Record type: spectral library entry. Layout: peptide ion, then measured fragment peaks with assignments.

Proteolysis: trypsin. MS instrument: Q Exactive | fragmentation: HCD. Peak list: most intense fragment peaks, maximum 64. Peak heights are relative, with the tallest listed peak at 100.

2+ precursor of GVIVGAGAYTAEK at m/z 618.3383
1079.577/3 y11
994.610/7
966.487/24 y10
961.455/16
895.534/20
893.543/5
867.418/55 y9
849.402/4 y9-H2O
848.373/15
810.399/10 y8
767.439/95
763.373/3
739.358/16 y7
733.347/10
682.337/3 y6
670.384/3
611.299/8 y5
574.258/4
571.318/4
553.332/4
503.239/4
449.242/3
448.232/16
446.197/3
425.239/6
411.199/3
407.228/3
392.191/3
384.224/7
375.165/3
347.192/9 y3
343.208/100
341.217/10 IVGA internal
326.180/6
313.222/14
285.155/6 VGAG internal
277.153/7
276.156/4 y2
270.180/50 b3
258.145/5 y2-H2O
257.123/4 GAGA internal
249.159/16
242.149/66
229.129/3
228.170/18
225.159/11
215.138/3
214.154/8
214.119/3
214.100/5
213.159/8
197.128/6
187.144/6
185.165/21
183.112/3
175.119/23
173.092/3
171.112/4
169.134/4
157.097/19 b2
147.112/8 y1
136.075/20 imm Y
130.086/4 y1-NH3
129.102/74 a2
Confidence in the match: near certain

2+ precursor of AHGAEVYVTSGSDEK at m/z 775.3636
1343.599/4
1341.614/38 y13
1323.604/3 y13-H2O
1285.583/4
1284.606/6
1213.551/10 y11
1084.511/11 y10
985.444/22 y9
827.408/7 b8
822.382/13 y8
792.364/3
766.344/3
757.841/26
748.832/3
745.340/3
739.839/15 y14(2+)
730.827/3
728.339/10 b7
723.314/28 y7
705.297/3 y7-H2O
693.299/6 b14-H2O(2+)
622.265/18 y6
619.305/4
604.263/3
587.277/3
565.272/16 b6
547.246/3
537.276/5 a6
535.234/13 y5
530.236/6
520.244/5
494.232/3
478.213/5 y4
466.203/15 b5
438.211/3 a5
431.164/5
395.165/3 HGAE internal
391.184/4 y3
357.176/4 GAEV internal
343.161/5
337.161/14 b4
309.166/4 a4
294.119/3
276.155/16 y2
266.124/31 b3
258.144/13 y2-H2O
248.114/4 b3-H2O
246.155/8
243.133/3
240.134/3
215.139/3
214.119/3
209.103/100 b2
195.088/5 HG internal
192.076/31
181.108/22 a2
175.119/3
166.061/14
164.082/3
147.113/10 y1
136.087/9
130.086/6 y1-NH3
129.102/10 y1-H2O
110.071/18 imm H
Confidence in the match: near certain